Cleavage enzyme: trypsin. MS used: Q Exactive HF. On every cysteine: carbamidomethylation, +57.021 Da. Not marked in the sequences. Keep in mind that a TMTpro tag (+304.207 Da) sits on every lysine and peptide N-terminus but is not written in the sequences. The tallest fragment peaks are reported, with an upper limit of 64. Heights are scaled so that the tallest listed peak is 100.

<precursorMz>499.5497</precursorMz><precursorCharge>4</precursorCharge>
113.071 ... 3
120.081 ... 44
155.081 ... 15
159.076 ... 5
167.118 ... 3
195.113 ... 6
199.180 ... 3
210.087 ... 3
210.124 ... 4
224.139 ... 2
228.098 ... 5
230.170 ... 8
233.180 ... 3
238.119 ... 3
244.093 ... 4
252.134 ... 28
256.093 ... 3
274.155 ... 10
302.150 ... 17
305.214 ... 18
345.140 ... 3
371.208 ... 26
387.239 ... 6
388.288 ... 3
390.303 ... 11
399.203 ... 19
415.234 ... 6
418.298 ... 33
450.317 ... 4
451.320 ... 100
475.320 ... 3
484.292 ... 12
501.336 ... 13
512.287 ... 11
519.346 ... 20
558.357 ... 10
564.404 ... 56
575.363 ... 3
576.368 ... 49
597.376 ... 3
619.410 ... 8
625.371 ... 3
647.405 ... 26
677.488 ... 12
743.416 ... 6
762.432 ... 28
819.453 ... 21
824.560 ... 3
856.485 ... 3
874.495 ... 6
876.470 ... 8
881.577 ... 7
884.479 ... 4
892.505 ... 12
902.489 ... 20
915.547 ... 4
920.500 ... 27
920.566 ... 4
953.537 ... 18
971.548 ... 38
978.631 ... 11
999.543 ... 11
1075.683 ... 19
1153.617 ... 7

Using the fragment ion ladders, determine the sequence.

Charge 4+ and m/z 499.5497 put the neutral mass of the precursor at 1994.170 Da.

y ladder as read from the C-terminus, with water plus a proton (19.018) as the base:
y1 451.320: +432.302 = K(+304.21)
y2 564.404: +113.084 = L/I
y3 677.488: +113.084 = L/I
y4 824.560: +147.072 = F
y5 881.577: +57.017 = G
y6 978.631: +97.054 = P
y7 1075.683: +97.052 = P
Last y ion to whole peptide (MH+): 919.49 = an open gap

Beginning at a proton (1.007), read the b ions from the N-terminus:
b1 418.298: +417.291 = L/I with the terminal +304.21
b2 519.346: +101.048 = T
b3 576.368: +57.022 = G
b4 647.405: +71.037 = A
b5 762.432: +115.027 = D
b6 819.453: +57.021 = G
b7 920.500: +101.047 = T

Peptide matched to the spectrum: LTGADGTPPGFLLK, computed mass 1994.170 Da. Caveat: nothing in these steps tells L from I.

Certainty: 99%
Fragment matches:
451.32	y1
564.40	y2
576.37	b3
120.08	F immonium
418.30	b1
762.43	b5
252.13	internal PPG
920.50	b7
647.41	b4
819.45	b6
902.49	b7-H2O
519.35	b2
1075.68	y7
399.20	internal PPGF
305.21	intact tag
302.15	internal PGF
155.08	internal PG
501.34	b2-H2O
892.51	a7
677.49	y3
390.30	a1
512.29	internal PPGFL
978.63	y6
999.54	b8-H2O
558.36	b3-H2O
619.41	a4
1153.62	b10-H2O
881.58	y5
195.11	internal PP
415.23	internal PGFL
159.08	internal TG
244.09	internal GAD
345.14	internal TGAD
625.37	internal PPGFLL
167.12	internal PP-CO
824.56	y4